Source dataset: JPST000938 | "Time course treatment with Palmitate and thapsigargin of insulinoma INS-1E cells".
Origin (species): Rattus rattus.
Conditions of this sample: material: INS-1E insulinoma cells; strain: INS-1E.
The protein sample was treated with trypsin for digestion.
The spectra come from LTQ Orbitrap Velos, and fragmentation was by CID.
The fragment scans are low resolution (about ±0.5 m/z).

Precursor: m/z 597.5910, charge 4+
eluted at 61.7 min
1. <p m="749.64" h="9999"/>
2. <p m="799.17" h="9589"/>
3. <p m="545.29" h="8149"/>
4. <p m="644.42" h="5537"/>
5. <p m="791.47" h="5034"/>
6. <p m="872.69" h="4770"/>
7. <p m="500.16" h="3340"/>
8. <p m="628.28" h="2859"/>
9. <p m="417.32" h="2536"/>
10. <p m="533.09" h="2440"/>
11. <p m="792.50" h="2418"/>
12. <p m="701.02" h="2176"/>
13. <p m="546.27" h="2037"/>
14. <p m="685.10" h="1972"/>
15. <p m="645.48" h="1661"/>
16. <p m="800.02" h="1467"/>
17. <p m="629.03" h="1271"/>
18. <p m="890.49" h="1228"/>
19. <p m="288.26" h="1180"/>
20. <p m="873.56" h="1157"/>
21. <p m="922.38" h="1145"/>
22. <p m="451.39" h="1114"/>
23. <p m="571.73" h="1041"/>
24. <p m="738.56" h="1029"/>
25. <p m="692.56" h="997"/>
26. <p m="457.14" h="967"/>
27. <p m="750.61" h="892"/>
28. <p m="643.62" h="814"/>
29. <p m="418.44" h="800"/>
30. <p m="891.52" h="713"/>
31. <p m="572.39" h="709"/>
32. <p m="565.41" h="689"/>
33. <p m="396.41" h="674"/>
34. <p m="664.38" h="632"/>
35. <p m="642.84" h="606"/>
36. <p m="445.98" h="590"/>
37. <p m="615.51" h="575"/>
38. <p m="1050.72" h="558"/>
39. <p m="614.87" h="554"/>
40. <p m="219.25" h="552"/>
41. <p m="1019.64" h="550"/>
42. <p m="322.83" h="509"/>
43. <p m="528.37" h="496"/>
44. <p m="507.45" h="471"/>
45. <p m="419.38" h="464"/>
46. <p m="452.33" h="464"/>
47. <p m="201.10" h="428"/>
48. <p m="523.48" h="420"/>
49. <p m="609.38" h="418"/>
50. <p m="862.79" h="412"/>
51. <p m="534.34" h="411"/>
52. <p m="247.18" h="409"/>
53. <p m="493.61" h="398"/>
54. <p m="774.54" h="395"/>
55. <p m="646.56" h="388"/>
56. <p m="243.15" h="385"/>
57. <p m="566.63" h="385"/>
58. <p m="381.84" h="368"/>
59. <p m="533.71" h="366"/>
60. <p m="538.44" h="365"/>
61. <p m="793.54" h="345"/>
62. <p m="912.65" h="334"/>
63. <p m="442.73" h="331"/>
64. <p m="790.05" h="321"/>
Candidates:
1. (+304.21)-M(+15.99)K(+304.21)EEIIEVFVQELR (confidence 99%)
Modifications: an iTRAQ 8-plex tag on the N-terminus, oxidation on M1 and an iTRAQ 8-plex tag on K2; Precursor error: -1.8 ppm; Bond coverage: 10 of 13; Observed mass: 2386.335 Da; Order taken from the database: M1-E3, L13-R14
Explained peaks: 288.26 [y2], 322.83 [y5++], 417.32 [y3], 418.44 [y3 isotope], 445.98 [y7++], 507.45 [b3++], 528.37 [y4-NH3], 545.29 [y4], 546.27 [y4 isotope], 571.73 [b4++], 628.28 [b5++], 644.42 [y5], 645.48 [y5 isotope], 685.10 [b6++], 749.64 [b7++], 774.54 [y6-NH3], 791.47 [y6], 792.50 [y6 isotope], 799.17 [b8++], 872.69 [b9++], 890.49 [y7], 891.52 [y7 isotope], 922.38 [b10++], 1019.64 [y8], 1050.72 [b12++]